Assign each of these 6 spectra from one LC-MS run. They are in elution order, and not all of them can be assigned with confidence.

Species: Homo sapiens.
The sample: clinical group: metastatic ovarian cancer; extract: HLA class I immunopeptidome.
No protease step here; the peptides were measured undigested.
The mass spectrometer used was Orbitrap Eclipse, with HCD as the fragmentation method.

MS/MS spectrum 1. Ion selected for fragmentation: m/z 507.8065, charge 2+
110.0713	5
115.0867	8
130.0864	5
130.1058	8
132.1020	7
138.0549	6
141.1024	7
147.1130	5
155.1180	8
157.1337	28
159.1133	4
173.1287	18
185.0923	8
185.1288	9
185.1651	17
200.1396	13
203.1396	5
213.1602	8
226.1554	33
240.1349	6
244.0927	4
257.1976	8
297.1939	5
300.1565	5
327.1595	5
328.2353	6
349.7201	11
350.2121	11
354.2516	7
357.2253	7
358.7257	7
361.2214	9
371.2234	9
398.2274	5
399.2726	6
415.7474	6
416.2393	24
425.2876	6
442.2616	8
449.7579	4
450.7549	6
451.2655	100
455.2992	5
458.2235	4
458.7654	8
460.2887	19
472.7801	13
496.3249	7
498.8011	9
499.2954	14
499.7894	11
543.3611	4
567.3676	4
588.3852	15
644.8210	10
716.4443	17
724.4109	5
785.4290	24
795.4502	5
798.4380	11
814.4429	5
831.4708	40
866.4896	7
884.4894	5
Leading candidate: no reliable match

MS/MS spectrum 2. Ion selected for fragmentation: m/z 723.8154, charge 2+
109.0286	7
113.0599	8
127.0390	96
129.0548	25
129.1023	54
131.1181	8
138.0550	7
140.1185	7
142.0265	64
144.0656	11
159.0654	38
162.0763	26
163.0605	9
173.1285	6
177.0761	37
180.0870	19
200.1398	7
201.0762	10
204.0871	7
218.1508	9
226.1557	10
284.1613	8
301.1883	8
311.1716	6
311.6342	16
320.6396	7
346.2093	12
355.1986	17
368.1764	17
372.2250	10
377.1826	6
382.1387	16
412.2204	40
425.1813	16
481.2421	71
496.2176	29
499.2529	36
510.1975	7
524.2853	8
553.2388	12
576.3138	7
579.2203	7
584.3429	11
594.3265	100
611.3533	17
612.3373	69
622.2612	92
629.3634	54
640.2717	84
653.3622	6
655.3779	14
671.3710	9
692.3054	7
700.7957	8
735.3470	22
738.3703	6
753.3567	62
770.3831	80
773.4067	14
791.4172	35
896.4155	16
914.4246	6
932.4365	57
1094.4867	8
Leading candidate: unassigned

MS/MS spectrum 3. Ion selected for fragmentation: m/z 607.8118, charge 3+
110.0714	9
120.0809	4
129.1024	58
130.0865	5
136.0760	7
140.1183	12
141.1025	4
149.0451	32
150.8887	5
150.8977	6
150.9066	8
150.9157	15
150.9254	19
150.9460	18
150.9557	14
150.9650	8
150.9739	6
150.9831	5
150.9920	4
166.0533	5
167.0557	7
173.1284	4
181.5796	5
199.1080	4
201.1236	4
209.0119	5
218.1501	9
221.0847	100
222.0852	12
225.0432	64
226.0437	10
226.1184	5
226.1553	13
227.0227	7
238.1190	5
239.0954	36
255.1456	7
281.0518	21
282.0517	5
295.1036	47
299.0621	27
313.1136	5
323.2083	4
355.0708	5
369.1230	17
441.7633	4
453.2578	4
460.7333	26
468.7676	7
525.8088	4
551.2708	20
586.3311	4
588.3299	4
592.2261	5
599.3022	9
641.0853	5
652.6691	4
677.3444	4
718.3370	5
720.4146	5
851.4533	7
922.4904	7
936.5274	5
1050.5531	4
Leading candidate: unknown

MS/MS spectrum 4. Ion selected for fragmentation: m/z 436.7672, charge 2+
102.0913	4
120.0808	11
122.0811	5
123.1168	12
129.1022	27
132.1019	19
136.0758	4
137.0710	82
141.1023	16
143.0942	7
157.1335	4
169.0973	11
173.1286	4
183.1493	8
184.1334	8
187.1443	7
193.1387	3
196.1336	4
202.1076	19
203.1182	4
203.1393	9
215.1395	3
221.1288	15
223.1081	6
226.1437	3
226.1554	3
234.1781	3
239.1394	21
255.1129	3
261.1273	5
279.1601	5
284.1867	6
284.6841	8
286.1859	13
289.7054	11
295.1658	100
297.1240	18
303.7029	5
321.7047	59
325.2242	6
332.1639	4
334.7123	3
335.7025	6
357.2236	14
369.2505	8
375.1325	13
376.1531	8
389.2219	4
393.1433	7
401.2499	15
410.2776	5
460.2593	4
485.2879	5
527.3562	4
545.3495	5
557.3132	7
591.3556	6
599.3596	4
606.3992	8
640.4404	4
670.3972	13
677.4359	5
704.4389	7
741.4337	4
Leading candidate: APLKM[Oxidation]LAL
Estimated probability: 98%
Modified residues: oxidation on M5 | Theoretical neutral mass: 871.5201 Da | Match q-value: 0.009
Peak labels: y1 132.10, a2 141.10, b2 169.10, y2 203.14, b5++ 279.16, b6++ 335.70, y7-CH4SO++ 369.25, y7++ 401.25, b4 410.28, y5-CH4SO 527.36, b5 557.31, y5 591.36, b6-CH4SO 606.40, y6-CH4SO 640.44, b6 670.40, b7-CH4SO 677.44, y6 704.44, b7 741.43

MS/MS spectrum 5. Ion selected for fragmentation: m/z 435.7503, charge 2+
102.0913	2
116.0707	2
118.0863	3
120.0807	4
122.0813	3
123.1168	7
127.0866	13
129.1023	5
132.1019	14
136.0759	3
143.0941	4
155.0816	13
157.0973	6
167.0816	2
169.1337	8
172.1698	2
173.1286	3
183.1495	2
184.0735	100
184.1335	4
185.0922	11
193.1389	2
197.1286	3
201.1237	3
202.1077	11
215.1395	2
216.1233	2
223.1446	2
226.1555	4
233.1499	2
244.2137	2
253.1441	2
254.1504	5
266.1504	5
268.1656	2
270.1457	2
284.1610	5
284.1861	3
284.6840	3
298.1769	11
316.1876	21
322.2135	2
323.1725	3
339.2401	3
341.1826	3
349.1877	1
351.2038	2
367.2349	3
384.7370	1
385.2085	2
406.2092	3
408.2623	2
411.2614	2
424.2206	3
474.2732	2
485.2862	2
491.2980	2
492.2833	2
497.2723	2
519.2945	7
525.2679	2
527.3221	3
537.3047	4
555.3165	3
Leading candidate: GPVSTLPSL
Estimated probability: 80%
Peak labels: a2 127.09, y1 132.10, b2 155.08, y2-H2O 201.12, a3 226.16, b3 254.15, int PVS-H2O 266.15, int PVS 284.16, y3-H2O 298.18, y3 316.19, b4-H2O 323.17, b4 341.18, int PVST 385.21, y4-H2O 411.26, b5-H2O 424.22, a6 527.32, b6-H2O 537.30, b6 555.32

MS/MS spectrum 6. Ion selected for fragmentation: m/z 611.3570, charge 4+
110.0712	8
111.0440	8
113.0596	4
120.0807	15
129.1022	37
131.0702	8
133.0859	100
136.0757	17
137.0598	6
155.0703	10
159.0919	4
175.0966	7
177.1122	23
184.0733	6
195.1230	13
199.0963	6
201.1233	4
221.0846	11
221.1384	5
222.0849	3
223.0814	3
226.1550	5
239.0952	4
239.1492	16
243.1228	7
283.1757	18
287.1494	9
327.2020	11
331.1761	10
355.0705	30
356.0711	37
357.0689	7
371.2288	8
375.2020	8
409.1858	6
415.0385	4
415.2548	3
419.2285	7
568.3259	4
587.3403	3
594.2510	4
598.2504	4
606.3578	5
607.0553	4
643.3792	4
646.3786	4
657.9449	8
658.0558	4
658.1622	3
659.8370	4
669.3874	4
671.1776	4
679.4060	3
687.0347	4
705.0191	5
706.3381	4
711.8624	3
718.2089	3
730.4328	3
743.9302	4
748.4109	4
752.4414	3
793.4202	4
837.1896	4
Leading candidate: unknown